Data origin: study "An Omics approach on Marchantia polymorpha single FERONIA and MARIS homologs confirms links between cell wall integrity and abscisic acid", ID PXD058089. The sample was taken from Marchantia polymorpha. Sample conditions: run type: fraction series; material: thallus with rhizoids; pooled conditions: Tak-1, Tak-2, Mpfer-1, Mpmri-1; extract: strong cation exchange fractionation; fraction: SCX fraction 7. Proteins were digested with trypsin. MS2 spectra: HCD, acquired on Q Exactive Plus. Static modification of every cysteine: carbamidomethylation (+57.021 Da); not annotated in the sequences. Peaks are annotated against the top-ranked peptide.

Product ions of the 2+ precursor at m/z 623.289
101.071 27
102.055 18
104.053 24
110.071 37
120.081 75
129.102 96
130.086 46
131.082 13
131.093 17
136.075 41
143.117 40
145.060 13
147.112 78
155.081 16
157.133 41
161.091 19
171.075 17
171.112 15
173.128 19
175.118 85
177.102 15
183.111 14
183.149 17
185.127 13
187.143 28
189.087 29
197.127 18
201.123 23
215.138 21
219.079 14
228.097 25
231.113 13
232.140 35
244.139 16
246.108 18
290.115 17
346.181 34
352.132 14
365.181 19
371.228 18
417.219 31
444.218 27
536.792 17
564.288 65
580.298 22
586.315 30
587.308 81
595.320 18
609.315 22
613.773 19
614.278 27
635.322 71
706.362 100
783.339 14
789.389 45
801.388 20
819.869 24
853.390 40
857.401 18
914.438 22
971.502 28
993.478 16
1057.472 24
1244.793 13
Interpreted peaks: y1+ (175.12); y3+ (346.18); y4+ (417.22); y5+ (564.29); y6+ (635.32); y7+ (706.36); y8+ (853.39); y10+ (1057.47); b2+ (189.09); b3+ (246.11); b2-H2O+ (171.08); b3-H2O+ (228.10); a2+ (161.09); parent-H2O++ (614.28); int. M[+15.9949]AA (290.12); int. GFM[+15.9949] (352.13); imm. M (104.05); imm. F (120.08)
Interpretation: TSGFM[+15.9949]AAFAGNR
How sure: 0.99
Modified residues: oxidation on M5; Molecular formula: C53H80N16O17S; Theoretical neutral mass: 1244.5608 Da; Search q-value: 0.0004; Protein: Peroxidase (AXG93_2318s1390, A0A176VQ06); Position in protein: 281-292